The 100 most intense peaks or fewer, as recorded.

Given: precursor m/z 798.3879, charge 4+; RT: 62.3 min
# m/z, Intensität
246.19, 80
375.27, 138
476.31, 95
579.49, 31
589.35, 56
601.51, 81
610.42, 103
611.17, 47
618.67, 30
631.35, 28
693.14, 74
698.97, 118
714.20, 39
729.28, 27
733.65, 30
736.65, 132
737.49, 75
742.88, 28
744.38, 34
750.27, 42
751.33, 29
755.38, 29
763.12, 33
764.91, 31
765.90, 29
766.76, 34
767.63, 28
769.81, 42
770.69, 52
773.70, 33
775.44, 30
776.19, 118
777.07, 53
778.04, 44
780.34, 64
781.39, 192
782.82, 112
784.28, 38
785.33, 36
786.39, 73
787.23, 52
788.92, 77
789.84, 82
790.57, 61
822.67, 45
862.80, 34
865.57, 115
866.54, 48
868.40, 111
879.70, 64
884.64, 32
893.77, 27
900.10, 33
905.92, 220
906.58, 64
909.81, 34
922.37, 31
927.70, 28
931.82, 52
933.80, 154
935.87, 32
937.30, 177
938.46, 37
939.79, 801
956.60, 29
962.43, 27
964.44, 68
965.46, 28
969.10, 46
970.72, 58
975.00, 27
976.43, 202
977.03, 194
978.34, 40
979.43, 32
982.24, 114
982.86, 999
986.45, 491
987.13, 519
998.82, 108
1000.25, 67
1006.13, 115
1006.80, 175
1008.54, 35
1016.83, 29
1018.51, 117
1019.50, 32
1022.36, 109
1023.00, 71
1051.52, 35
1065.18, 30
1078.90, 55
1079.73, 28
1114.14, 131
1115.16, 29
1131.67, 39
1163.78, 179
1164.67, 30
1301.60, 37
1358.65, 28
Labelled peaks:
y27(3+) or b28(3+): 982.86
b27(3+): 939.79
b19(2+): 986.45
b26(3+): 905.92
b23(2+): 1163.78
b18(2+): 937.30
y3: 375.27
y6: 736.65
b22(2+): 1114.14
b23(3+) or b8: 776.19
b10: 1018.51
y7: 865.57
b25(3+): 868.40
y11(2+): 610.42
y4: 476.31
y2 or b3: 246.19
y6+i: 737.49
y8: 964.44
y5: 589.35
y7+i: 866.54
b10+i: 1019.50
y8+i: 965.46
Shortlist:
#1 STGTGKPM(+15.99)EITGTHTEIDVPSAVEM(+15.99)ITEAR - 99%
Mods: oxidation on M8 and oxidation on M25 | Chemical formula: C132H220N36O51S2 | Theoretical neutral mass: 3189.5170 Da | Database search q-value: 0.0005 | Measured neutral mass: 3189.522 Da

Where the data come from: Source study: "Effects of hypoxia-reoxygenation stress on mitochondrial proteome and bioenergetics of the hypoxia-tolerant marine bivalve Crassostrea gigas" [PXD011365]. Sample origin: Magallana gigas. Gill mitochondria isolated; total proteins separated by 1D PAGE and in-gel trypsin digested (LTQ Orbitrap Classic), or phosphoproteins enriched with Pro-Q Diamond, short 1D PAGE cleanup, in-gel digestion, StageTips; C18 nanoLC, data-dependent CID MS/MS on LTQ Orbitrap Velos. Recorded for this sample: material: gill mitochondria. The digestion used trypsin. The data were collected using CID fragmentation. MS2 resolution: low (0.5 m/z tolerance).